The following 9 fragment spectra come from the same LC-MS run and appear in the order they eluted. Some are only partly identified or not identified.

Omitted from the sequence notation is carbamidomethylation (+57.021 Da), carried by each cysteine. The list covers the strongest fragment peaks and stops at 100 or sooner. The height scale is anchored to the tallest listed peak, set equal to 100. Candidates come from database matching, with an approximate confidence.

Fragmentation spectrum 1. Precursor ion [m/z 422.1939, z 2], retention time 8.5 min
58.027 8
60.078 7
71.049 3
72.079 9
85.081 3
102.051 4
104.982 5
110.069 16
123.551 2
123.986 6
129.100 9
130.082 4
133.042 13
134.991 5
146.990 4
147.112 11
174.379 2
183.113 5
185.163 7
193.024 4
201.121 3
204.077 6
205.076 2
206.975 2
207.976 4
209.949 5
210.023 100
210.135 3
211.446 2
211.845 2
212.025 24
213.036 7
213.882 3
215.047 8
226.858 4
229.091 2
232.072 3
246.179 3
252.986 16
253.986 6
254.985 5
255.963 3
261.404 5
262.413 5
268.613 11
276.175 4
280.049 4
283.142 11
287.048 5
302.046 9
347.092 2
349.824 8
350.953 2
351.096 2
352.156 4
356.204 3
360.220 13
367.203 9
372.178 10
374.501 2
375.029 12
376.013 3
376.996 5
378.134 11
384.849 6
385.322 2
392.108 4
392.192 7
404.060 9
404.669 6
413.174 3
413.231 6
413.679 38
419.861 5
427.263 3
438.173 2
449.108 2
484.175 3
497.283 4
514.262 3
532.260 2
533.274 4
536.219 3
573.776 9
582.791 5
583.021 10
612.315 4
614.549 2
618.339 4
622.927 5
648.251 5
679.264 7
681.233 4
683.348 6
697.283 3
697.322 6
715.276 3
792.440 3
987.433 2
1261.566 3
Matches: {"CADHNVK": 0.85, "something else": 0.15}
Peak identities:
ion	m/z
y_1	147.112
y_2	246.179
y_3	360.220
y_4	497.283
y_5	612.315
y_6	683.348
b_2	232.072
b_6	697.283
y_1-H2O	129.100
b_6-H2O	679.264
a_1	133.042
a_2	204.077
prec-NH3(2+)	413.679
int(ADHN)	438.173
immonium V	72.079
immonium H	110.069

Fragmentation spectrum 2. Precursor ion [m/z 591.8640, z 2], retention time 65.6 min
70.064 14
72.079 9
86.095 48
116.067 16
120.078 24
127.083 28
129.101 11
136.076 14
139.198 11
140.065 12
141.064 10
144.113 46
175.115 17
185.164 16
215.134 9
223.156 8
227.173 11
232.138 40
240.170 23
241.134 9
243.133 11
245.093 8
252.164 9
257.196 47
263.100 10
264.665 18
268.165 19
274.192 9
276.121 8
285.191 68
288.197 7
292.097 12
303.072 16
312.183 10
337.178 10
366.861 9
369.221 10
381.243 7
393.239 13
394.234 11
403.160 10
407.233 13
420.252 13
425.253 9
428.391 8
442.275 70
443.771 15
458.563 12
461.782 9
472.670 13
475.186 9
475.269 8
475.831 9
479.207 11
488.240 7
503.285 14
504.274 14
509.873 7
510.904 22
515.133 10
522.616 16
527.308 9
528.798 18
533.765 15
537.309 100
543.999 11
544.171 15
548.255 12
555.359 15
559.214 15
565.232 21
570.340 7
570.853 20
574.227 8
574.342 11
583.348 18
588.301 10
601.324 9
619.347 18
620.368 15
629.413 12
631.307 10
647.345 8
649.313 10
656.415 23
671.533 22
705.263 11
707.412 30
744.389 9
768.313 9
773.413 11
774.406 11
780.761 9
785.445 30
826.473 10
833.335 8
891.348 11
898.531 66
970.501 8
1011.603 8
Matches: {"K(carb)ILETIPLGR": 0.90}
Peak identities:
ion	m/z
y_1	175.115
y_2	232.138
y_4	442.275
y_5	555.359
y_6	656.415
y_7	785.445
y_8	898.531
y_9	1011.603
b_2	285.191
b_4	527.308
y_4-NH3	425.253
b_2-NH3	268.165
b_3-NH3	381.243
a_1	144.113
a_2	257.196
prec-NH3(2+)	583.348
immonium P	70.064
immonium L/I	86.095

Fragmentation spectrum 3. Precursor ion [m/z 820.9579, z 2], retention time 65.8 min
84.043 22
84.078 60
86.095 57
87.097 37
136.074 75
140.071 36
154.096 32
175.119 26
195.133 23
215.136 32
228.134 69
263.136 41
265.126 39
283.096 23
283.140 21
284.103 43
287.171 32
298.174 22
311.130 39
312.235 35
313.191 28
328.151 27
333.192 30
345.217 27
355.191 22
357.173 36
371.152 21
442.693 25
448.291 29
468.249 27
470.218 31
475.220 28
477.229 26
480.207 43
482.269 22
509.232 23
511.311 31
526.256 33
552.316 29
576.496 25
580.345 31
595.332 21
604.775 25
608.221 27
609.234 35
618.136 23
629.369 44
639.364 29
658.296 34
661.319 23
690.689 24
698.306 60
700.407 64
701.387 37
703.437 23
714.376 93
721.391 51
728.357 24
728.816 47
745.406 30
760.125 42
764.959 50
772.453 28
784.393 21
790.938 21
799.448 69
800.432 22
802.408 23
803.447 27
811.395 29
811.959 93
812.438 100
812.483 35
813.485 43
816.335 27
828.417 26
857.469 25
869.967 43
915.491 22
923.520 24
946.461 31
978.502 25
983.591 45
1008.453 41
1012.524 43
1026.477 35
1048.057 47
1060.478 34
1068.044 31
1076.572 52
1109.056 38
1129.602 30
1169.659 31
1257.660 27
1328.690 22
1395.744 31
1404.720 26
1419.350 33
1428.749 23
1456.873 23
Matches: {"QATK(carb)DAGIIAGLNVAR": 0.40, "something else": 0.60}
Peak identities:
ion	m/z
y_1	175.119
y_3	345.217
y_6	629.369
y_7	700.407
y_8	813.485
y_10	983.591
y_12	1169.659
y_14(2+)	721.391
b_8	828.417
b_10	1012.524
b_14	1395.744
b_3-H2O	283.140
b_7-NH3	698.306
b_8-NH3	811.395
prec-H2O(2+)	811.959
prec-NH3(2+)	812.438
int(DAGI)	357.173
immonium Q-NH3	84.043
immonium L/I	86.095

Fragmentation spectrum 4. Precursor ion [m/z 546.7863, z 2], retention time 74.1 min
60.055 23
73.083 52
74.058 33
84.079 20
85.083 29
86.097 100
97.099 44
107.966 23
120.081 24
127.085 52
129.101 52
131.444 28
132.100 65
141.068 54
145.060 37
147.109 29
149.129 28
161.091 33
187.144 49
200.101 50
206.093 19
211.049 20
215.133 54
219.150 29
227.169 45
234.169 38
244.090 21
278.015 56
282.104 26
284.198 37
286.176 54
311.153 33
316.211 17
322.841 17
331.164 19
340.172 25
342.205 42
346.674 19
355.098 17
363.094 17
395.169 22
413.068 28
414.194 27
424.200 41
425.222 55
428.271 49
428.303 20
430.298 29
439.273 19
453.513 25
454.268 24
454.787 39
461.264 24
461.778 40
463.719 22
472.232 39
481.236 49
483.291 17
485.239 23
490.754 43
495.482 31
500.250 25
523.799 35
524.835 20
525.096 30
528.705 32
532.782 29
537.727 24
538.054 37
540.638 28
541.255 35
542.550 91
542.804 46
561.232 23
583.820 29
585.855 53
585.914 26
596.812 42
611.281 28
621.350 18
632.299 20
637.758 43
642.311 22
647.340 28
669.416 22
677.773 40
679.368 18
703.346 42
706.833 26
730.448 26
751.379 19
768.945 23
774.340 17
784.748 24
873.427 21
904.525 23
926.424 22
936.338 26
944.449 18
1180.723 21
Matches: {"NEGLAFASK(carb)I": 0.90}
Peak identities:
ion	m/z
y_1	132.100
y_4	461.264
y_6	679.368
b_2	244.090
b_4	414.194
b_5	485.239
b_6	632.299
b_7	703.346
b_9(2+)	481.236
y_2-NH3	286.176
b_9-NH3	944.449
b_9-H2O(2+)	472.232
immonium L/I	86.097
immonium F	120.081

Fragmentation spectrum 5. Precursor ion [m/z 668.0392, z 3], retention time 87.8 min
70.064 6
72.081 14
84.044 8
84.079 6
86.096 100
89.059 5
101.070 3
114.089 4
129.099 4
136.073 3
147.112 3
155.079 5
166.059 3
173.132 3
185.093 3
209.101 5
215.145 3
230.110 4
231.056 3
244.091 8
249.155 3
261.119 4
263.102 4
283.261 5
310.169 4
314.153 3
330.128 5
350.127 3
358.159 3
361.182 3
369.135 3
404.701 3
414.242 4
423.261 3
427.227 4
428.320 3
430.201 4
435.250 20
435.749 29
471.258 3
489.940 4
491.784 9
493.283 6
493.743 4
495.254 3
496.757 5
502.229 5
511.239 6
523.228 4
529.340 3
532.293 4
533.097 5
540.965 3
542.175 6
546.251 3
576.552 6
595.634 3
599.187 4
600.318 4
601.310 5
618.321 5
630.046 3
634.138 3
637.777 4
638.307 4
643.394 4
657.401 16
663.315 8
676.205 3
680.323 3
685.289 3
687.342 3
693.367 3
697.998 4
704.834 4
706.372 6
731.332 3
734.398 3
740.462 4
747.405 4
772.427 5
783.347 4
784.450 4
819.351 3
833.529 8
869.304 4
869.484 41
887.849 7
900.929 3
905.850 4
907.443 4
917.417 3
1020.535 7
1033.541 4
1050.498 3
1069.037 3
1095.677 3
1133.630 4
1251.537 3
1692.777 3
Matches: {"SISK(carb)AYDVLIPDQGIALR": 0.20, "(carb)-SISKAYDVLIPDQGIALR": 0.15, "something else": 0.65}
The peaks do not settle the modification site.
Peak identities for the leading candidate:
ion	m/z
y_5	529.340
y_6	657.401
y_7	772.427
y_8	869.484
y_8(2+)	435.250
y_9(2+)	491.784
b_6	693.367
b_7(2+)	404.701
b_8	907.443
b_9	1020.535
b_10	1133.630
a_2	173.132
immonium P	70.064
immonium V	72.081
immonium Q-NH3	84.044
immonium L/I	86.096
immonium Q	101.070
immonium Y	136.073

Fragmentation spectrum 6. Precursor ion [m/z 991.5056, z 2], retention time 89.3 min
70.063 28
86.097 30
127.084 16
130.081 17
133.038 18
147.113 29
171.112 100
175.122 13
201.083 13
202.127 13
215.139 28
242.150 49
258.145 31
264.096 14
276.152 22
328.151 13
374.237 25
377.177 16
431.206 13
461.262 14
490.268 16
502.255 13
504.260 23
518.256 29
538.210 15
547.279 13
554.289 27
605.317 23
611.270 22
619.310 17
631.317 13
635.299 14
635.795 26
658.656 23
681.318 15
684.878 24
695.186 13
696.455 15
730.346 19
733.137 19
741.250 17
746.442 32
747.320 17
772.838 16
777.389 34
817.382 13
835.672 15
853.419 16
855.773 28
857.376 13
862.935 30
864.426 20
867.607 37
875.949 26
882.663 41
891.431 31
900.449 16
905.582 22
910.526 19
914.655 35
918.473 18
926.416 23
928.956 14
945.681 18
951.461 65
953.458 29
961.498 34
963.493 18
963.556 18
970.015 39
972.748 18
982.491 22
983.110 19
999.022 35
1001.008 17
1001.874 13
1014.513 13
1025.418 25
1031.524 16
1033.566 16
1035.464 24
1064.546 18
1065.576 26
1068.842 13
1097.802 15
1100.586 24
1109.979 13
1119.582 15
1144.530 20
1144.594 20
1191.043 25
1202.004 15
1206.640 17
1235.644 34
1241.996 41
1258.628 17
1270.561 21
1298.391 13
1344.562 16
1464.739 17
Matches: {"GLAEFTQK(carb)LSSATTDLEK": 0.90}
Peak identities:
ion	m/z
y_1	147.113
y_2	276.152
y_4	504.260
y_5	605.317
y_7	777.389
y_8	864.426
y_9	951.461
y_10	1064.546
y_11	1235.644
y_13	1464.739
b_2	171.112
b_3	242.150
b_5	518.256
b_6	619.310
b_8	918.473
y_2-H2O	258.145
b_7-NH3	730.346
b_8-H2O	900.449
b_9-NH3	1014.513
b_10-H2O	1100.586
b_12-H2O	1258.628
a_5	490.268
prec-H2O(2+)	982.491
immonium L/I	86.097

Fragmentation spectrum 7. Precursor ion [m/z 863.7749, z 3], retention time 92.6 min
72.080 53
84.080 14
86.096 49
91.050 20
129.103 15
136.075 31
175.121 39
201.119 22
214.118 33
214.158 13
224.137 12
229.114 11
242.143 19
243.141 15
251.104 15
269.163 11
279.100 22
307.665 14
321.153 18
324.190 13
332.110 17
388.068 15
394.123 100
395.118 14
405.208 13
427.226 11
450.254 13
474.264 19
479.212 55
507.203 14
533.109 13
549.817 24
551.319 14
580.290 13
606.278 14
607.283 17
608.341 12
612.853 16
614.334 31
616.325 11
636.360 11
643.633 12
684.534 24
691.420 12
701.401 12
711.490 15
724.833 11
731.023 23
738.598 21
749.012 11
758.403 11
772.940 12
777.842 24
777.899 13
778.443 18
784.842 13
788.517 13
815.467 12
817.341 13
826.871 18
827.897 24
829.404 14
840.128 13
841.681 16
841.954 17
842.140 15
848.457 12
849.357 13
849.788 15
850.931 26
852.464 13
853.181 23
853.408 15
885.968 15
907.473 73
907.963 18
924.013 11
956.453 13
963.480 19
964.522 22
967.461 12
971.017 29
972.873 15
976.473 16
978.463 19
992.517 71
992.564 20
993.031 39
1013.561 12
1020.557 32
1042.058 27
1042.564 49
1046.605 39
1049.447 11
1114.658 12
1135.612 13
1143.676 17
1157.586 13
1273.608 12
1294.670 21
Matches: no reliable match

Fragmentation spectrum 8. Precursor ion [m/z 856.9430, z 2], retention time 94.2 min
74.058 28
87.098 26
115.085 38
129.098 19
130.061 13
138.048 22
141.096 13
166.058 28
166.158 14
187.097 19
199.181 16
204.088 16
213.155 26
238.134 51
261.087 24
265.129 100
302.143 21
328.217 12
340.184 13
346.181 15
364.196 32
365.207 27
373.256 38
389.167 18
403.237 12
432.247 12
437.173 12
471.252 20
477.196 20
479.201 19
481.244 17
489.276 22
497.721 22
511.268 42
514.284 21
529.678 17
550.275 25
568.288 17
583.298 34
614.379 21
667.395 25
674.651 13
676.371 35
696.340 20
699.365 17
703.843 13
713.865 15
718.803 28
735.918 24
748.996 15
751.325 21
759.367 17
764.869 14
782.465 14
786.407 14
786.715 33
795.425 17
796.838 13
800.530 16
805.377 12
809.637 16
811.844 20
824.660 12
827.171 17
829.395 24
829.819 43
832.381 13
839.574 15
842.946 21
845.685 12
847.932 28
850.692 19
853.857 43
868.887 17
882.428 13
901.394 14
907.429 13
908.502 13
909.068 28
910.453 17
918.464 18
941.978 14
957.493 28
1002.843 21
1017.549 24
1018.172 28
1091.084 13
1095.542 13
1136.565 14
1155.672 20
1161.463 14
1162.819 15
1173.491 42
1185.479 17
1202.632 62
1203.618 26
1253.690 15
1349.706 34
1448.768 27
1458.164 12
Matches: {"(fo)-HVVFGQVLEGMDVVR": 0.75, "something else": 0.25}
Peak identities:
ion	m/z
y_3	373.256
y_7	805.377
y_8	918.464
y_9	1017.549
y_11	1202.632
y_12	1349.706
y_13	1448.768
b_1	166.058
b_2	265.129
b_3	364.196
b_4	511.268
b_5	568.288
b_6	696.340
b_7	795.425
b_8	908.502
y_4-NH3	471.252
b_3-H2O	346.181
b_5-H2O	550.275
prec-H2O(2+)	847.932
int(VVFG)	403.237

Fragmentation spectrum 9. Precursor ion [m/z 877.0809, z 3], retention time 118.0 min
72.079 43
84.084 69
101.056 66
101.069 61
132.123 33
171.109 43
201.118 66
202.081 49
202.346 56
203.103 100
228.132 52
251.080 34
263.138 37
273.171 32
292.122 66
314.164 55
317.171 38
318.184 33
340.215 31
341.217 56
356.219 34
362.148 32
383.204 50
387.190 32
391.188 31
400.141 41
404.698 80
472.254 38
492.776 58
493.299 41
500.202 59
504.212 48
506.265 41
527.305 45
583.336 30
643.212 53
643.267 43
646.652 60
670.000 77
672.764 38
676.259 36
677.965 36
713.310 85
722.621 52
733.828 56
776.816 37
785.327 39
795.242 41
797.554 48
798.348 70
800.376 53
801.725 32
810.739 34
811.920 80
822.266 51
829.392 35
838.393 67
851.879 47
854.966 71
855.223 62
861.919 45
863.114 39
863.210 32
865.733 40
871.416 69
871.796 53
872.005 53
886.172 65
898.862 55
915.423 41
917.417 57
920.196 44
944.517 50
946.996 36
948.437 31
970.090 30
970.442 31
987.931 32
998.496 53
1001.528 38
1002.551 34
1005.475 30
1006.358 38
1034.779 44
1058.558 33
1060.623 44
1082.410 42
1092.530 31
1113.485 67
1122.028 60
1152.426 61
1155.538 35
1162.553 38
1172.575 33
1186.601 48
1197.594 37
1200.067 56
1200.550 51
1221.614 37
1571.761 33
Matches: {"TEGVSFLVGDLEASQGAFQYFGLR and a calcium ion in place of two protons (+37.947 Da), position not fixed by the fragments": 0.40, "something else": 0.60}
Peak identities:
ion	m/z
y_8	1001.528
y_9	1058.558
y_10	1186.601
y_17(2+)	948.437
y_20(2+)	1122.028
y_22(2+)	1200.067
b_4	387.190
b_10	1005.475
y_21-H2O(2+)	1162.553
a_2	203.103
prec-NH3(3+)	871.416
immonium V	72.079

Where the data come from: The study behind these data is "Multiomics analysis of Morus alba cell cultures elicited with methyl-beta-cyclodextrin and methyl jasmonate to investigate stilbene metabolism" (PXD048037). This one is from Morus alba. Conditions of this sample: material: suspension culture cells; extract: total protein, phenol extraction, tryptic digest. The proteins underwent trypsin digestion. Instrument and fragmentation method: 6550 iFunnel Q-TOF LC/MS, CID.